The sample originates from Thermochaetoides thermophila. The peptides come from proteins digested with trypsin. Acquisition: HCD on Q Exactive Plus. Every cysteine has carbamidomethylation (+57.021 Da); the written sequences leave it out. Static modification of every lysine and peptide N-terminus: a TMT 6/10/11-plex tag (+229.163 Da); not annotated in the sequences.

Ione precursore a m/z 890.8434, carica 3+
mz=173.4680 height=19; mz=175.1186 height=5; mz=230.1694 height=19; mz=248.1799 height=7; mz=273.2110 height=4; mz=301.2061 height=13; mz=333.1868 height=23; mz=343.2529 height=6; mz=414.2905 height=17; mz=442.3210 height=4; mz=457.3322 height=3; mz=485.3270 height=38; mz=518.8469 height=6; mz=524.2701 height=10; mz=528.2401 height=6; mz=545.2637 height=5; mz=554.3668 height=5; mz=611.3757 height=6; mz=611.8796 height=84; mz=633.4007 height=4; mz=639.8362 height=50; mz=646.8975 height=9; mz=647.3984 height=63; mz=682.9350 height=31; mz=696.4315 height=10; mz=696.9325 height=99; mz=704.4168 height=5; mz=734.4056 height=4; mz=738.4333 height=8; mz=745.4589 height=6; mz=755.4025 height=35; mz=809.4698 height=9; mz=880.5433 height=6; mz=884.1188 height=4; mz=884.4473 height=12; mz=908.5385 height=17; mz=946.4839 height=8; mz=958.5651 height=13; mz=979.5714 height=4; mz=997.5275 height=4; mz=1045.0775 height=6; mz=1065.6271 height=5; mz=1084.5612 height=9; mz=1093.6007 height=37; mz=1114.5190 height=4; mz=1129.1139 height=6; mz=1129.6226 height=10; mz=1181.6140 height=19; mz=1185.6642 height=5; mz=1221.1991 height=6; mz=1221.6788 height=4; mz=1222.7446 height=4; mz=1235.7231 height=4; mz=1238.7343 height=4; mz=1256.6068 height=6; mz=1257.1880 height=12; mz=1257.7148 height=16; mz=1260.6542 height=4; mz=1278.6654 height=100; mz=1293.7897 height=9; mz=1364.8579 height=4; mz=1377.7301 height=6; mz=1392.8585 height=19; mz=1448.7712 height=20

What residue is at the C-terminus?
Arginine, symbol R.

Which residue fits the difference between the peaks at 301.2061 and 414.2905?
It works out to 113.0844, which fits leucine or isoleucine (L/I) (residue mass 113.0841).

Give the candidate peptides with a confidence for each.
ALAPPKADAVPPSLEPLPDSAR (confidence 0.99)

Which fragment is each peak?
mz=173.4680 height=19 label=unknown; mz=175.1186 height=5 label=y1; mz=230.1694 height=19 label=intact tag; mz=248.1799 height=7 label=unknown; mz=273.2110 height=4 label=a1; mz=301.2061 height=13 label=b1; mz=333.1868 height=23 label=y3; mz=343.2529 height=6 label=unknown; mz=414.2905 height=17 label=b2; mz=442.3210 height=4 label=unknown; mz=457.3322 height=3 label=a3; mz=485.3270 height=38 label=b3; mz=518.8469 height=6 label=b6^2; mz=524.2701 height=10 label=internal-PPSLE; mz=528.2401 height=6 label=y5-NH3; mz=545.2637 height=5 label=y5; mz=554.3668 height=5 label=b7^2; mz=611.3757 height=6 label=unknown; mz=611.8796 height=84 label=b8^2; mz=633.4007 height=4 label=unknown; mz=639.8362 height=50 label=y12^2; mz=646.8975 height=9 label=unknown; mz=647.3984 height=63 label=b9^2; mz=682.9350 height=31 label=unknown; mz=696.4315 height=10 label=unknown; mz=696.9325 height=99 label=b10^2; mz=704.4168 height=5 label=unknown; mz=734.4056 height=4 label=unknown; mz=738.4333 height=8 label=internal-PPKAD; mz=745.4589 height=6 label=b11^2; mz=755.4025 height=35 label=y7; mz=809.4698 height=9 label=internal-PPKADA; mz=880.5433 height=6 label=unknown; mz=884.1188 height=4 label=unknown; mz=884.4473 height=12 label=y8; mz=908.5385 height=17 label=unknown; mz=946.4839 height=8 label=unknown; mz=958.5651 height=13 label=b15^2; mz=979.5714 height=4 label=unknown; mz=997.5275 height=4 label=y9; mz=1045.0775 height=6 label=y18^2; mz=1065.6271 height=5 label=unknown; mz=1084.5612 height=9 label=y10; mz=1093.6007 height=37 label=y19^2; mz=1114.5190 height=4 label=unknown; mz=1129.1139 height=6 label=y20^2; mz=1129.6226 height=10 label=y20^2+i; mz=1181.6140 height=19 label=y11; mz=1185.6642 height=5 label=y21^2; mz=1221.1991 height=6 label=unknown; mz=1221.6788 height=4 label=unknown; mz=1222.7446 height=4 label=b8; mz=1235.7231 height=4 label=unknown; mz=1238.7343 height=4 label=unknown; mz=1256.6068 height=6 label=unknown; mz=1257.1880 height=12 label=unknown; mz=1257.7148 height=16 label=unknown; mz=1260.6542 height=4 label=y12-H2O; mz=1278.6654 height=100 label=y12; mz=1293.7897 height=9 label=b9; mz=1364.8579 height=4 label=a10; mz=1377.7301 height=6 label=y13; mz=1392.8585 height=19 label=b10; mz=1448.7712 height=20 label=y14

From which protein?
UDP-N-acetylglucosamine diphosphorylase (CTHT_0058610, G0SCW5, Chaetomium thermophilum), residues 63 to 84.

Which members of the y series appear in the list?
y1, y3, y5, y7, y8, y9, y10, y11, y12, y13, y14, y18, y19, y20 and y21.

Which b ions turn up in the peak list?
b1, b2, b3, b6, b7, b8, b9, b10, b11 and b15.